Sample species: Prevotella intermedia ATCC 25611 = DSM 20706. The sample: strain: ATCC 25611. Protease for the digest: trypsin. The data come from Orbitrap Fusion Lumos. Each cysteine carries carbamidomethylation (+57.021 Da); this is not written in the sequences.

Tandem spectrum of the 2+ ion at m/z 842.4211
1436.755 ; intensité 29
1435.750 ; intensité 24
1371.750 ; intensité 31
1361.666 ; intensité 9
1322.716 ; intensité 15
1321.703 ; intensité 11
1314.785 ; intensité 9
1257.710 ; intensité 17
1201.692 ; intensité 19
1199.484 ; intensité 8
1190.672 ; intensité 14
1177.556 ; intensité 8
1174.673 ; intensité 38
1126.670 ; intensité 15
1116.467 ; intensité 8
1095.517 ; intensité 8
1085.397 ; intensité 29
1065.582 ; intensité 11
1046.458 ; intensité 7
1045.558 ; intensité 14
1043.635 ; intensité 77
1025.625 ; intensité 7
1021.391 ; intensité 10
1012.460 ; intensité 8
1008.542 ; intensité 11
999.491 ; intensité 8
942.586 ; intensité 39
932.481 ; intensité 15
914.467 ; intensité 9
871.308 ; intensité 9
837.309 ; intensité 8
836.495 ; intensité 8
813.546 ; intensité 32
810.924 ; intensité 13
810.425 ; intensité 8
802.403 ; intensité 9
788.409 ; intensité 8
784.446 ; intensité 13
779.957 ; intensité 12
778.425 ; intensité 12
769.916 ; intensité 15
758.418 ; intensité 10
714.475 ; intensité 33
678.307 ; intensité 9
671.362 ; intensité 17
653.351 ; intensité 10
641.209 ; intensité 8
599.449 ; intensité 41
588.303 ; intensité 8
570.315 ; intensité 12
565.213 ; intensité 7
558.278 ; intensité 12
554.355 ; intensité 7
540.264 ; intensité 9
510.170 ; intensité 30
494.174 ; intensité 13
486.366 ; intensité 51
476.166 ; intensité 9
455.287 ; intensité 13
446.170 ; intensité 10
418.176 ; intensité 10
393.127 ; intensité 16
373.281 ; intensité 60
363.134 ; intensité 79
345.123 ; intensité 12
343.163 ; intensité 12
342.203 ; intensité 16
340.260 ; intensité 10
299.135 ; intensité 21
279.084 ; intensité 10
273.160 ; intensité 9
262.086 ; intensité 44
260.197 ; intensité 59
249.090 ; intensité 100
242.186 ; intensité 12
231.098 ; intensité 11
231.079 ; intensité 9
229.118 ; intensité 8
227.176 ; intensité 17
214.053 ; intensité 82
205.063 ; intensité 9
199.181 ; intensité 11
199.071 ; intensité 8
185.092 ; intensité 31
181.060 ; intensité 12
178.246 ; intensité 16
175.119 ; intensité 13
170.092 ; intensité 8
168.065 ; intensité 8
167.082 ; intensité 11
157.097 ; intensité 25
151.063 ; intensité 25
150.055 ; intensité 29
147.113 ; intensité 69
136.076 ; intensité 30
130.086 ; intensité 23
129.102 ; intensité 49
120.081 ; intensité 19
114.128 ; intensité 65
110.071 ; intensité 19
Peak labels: 129.102: y1-18, 130.086: y1-17, 147.113: y1, 185.092: b2-64, 231.079: b2-18, 242.186: y2-18, 249.090: b2, 260.197: y2, 299.135: b3-64, 340.260: int ILL, 342.203: int DIL, 345.123: b3-18, 363.134: b3, 373.281: y3, 393.127: int M(+15.99)NM, 455.287: int DILL, 476.166: b4-18, 486.366: y4, 494.174: b4, 599.449: y5, 641.209: b5, 714.475: y6, 810.425: precursor-64(2+), 810.924: precursor-64(2+) M+1, 813.546: y7, 871.308: b7, 942.586: y8, 1021.391: b9-64, 1025.625: y9-18, 1043.635: y9, 1085.397: b9, 1126.670: y10-64, 1190.672: y10, 1257.710: y11-64, 1321.703: y11, 1322.716: y11 M+1, 1371.750: y12-64, 1435.750: y12, 1436.755: y12 M+1
Proposed peptide: TM(+15.99)NMM(+15.99)TEVDILLIK
Confidence in the match: 0.75
Could also be: TM(+15.99)NM(+15.99)MTEVDILLIK 0.20
The peaks do not settle the modification site.